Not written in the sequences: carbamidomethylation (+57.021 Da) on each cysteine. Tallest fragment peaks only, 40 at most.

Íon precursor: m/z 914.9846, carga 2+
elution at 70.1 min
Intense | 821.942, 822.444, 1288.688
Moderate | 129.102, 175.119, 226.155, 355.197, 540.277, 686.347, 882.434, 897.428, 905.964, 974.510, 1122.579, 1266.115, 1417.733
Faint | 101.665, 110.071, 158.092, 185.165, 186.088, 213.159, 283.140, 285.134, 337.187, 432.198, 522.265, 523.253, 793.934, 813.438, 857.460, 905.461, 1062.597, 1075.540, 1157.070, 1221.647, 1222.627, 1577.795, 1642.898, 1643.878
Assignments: y1 +R at 175.12, y9 at 1062.60, y11 +PE at 1288.69, y12 +E at 1417.73, y14++ +PK at 821.94, y15++ +A at 857.46, b2 +NA at 186.09, b3 +P at 283.14, b5 +KE at 540.28, y14-NH3++ at 813.44, b5-H2O at 522.27, b5-NH3 at 523.25, a2 at 158.09, precursor-NH3++ at 905.96, internal-LV-CO at 185.17, internal-LV at 213.16, internal-PK at 226.16, internal-PKE-H2O at 337.19, internal-PKE at 355.20, y14++ iso1 at 822.44
Best candidate: NAPKEPEGELVNYLVR via the M+1 peak
Probability: 0.90
Modified residues: none; Chemical formula: C81H130N22O26; Theoretical neutral mass: 1826.9527 Da; Order not shown by the fragments: P6-E7, G8-V15

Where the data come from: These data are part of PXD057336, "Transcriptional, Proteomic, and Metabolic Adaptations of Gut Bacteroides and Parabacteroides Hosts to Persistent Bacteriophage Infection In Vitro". Pellets and lyophilized supernatants were lysed in SDS/TEAB, reduced with DTT, alkylated with IAA and trypsin-digested on S-Trap columns. 1D nanoLC-MS/MS ran on a 75 cm C18 column with a 140 min gradient on an Orbitrap Exploris 480, top-15 DDA. The protease used was trypsin. Precursors were fragmented using HCD; instrument: Orbitrap Exploris 480.